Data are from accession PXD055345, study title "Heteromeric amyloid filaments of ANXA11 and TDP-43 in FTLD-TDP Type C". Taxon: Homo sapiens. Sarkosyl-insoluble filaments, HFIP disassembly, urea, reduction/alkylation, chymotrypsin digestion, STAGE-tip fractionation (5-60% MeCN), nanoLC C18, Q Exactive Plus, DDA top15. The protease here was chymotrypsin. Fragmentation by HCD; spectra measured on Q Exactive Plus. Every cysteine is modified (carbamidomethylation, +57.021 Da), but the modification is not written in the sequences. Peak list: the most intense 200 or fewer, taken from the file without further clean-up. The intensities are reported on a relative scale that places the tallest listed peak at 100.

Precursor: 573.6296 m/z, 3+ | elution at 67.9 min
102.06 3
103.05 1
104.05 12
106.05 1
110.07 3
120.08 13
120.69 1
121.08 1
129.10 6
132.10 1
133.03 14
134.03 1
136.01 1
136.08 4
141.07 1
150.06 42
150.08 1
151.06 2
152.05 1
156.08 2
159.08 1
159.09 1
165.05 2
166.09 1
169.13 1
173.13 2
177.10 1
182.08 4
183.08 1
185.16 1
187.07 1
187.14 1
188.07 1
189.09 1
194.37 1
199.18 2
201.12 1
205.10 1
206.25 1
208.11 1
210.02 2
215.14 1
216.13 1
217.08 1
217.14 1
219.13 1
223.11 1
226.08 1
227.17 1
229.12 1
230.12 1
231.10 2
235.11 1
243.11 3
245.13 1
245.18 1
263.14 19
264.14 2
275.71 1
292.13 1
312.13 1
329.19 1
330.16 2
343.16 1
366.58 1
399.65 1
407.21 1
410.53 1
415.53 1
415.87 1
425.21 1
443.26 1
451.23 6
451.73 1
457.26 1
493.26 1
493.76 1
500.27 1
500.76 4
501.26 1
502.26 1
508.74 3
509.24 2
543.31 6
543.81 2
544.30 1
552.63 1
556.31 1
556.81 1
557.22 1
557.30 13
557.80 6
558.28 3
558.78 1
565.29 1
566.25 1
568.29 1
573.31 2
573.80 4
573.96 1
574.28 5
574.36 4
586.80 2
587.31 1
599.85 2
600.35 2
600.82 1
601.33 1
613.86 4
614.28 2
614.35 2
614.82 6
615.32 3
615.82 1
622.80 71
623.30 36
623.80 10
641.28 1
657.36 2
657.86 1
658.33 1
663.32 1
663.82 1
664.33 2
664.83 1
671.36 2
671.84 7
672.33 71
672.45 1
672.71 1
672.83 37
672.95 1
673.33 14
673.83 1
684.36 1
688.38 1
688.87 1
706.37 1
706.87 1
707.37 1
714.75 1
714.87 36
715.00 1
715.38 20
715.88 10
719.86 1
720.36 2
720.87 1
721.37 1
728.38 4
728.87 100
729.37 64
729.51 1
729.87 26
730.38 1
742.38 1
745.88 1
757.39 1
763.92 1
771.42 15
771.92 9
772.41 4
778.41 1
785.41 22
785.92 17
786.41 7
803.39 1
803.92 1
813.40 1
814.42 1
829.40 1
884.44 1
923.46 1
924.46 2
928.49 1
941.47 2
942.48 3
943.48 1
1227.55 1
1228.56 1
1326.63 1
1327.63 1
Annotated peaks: 150.06 -> y1 +M, 263.14 -> y2 +I, 745.88 -> y13^2, 803.39 -> y14^2 +D, 229.12 -> b2 +ID, 829.40 -> b7, 493.26 -> b8^2 +R, 622.80 -> b11^2 +GSD, 672.33 -> b12^2 +V, 728.87 -> b13^2 +I, 785.41 -> b14^2 +I, 245.13 -> y2-18, 1227.55 -> b11-17, 614.28 -> b11-17^2, 1326.63 -> b12-17, 663.32 -> b12-18^2, 663.82 -> b12-17^2, 719.86 -> b13-18^2, 720.36 -> b13-17^2, 201.12 -> a2, 199.18 -> internal-II-28, 227.17 -> internal-II, 231.10 -> internal-TE, 102.06 -> imm. E, 104.05 -> imm. M, 151.06 -> y1 M+1, 264.14 -> y2 M+1, 493.76 -> b8^2 M+1, 623.30 -> b11^2 M+1, 623.80 -> b11^2 M+2, 672.83 -> b12^2 M+1, 673.33 -> b12^2 M+2, 673.83 -> b12^2 M+3, 720.87 -> b13-17^2 M+1, 721.37 -> b13-17^2 M+2, 729.37 -> b13^2 M+1, 729.87 -> b13^2 M+2, 730.38 -> b13^2 M+3, 785.92 -> b14^2 M+1, 786.41 -> b14^2 M+2, 1228.56 -> b11-17 M+1, 1327.63 -> b12-17 M+1
Ranked matches:
  IDDVRTERGSDVIIM, probability 99%
Mods: none | Theoretical neutral mass: 1717.8669 Da | Error: +0.1 ppm | Matched intensity: 64% | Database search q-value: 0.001 | Order not shown by the fragments: D3-E7, G9-D11